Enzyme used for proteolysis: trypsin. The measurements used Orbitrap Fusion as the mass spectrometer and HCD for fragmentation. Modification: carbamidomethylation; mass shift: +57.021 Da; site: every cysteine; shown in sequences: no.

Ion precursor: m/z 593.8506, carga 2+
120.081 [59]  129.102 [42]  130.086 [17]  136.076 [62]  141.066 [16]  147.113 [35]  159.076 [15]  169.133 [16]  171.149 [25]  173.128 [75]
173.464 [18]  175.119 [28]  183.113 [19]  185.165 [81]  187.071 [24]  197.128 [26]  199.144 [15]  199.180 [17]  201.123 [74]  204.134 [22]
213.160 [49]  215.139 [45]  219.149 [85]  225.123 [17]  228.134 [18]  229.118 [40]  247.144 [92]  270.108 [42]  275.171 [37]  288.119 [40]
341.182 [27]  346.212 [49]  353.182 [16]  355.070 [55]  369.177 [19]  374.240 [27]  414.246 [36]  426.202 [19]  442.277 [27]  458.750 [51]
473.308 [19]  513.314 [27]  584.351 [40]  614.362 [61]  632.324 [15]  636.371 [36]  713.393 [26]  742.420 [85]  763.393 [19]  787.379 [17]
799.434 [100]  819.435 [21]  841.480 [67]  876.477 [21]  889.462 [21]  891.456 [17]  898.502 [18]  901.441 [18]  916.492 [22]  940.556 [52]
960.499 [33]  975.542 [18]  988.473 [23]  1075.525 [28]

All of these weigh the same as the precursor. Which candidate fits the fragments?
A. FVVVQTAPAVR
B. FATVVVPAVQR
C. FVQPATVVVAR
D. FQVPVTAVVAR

The answer is A. Matched ions (b and y): 9 for A, 1 for B, 3 for C and 1 for D.

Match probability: 0.99
Fragment annotation:
120.081: immonium F
175.119: y1+
219.149: a2+
247.144: b2+
341.182: internal TAPA
346.212: b3+
442.277: y4+
513.314: y5+
614.362: y6+
742.420: y7+
841.480: y8+
940.556: y9+